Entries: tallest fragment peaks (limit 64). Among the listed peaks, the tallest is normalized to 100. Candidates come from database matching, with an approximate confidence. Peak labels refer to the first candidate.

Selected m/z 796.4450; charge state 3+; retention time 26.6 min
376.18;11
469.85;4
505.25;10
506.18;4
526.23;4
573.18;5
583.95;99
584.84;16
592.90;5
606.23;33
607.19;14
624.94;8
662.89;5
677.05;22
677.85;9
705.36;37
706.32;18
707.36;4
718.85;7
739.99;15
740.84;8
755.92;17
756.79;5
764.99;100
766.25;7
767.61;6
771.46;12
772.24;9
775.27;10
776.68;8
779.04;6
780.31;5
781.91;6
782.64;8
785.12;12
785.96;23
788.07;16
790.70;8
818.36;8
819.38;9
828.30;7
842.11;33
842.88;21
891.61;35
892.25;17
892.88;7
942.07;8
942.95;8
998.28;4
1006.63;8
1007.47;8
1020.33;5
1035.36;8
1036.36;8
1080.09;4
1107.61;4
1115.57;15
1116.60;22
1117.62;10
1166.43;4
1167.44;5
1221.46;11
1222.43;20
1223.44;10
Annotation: y1 +K[+229.1629] = 376.18 | y2 +E = 505.25 | y3 +T = 606.23 | y4 +V = 705.36 | y5 +I = 818.36 | y9 = 1221.46 | b3 +[+229.1629]-SK[+229.1629]T = 775.27 | b4++ +Y = 469.85 | b5++ +L = 526.23 | b6 +D = 1166.43 | b6++ = 583.95 | b8++ +GE = 677.05 | b10++ +GC[+57.0215] = 785.12 | b11++ +I = 842.11 | b12++ +V = 891.61 | b13++ +T = 942.07 | b14++ +E = 1006.63 | prec-H2O+++ = 790.70 | y2 iso1 = 506.18 | y3 iso1 = 607.19 | y4 iso1 = 706.32
Peptide candidates:
1) [+229.1629]-SK[+229.1629]TYLDGEGC[+57.0215]IVTEK[+229.1629] (99%)
PTMs: a TMT 6/10/11-plex tag on the N-terminus, a TMT 6/10/11-plex tag on K2, carbamidomethylation on C10 and a TMT 6/10/11-plex tag on K15; Molecular formula: C96[13C]12H178N21[15N]3O33S; Calculated mass: 2386.3022 Da; Error: +4.6 ppm; Share of listed intensity explained: 44%; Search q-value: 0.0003; Source protein: DNA polymerase delta subunit 3 (POLD3, Q15054); Species: Homo sapiens; Observed mass: 2386.313 Da

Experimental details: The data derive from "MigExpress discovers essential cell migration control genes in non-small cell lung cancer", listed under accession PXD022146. The sample under study is from Homo sapiens. Recorded for this sample: material: cultured cells (cell lysate); medium: RPMI with 10% FBS. Proteolytic enzyme: trypsin. The fragmentation method was CID, and the measurements were made on Orbitrap Fusion Lumos. Low-resolution MS/MS; allow 0.5 m/z on fragment masses.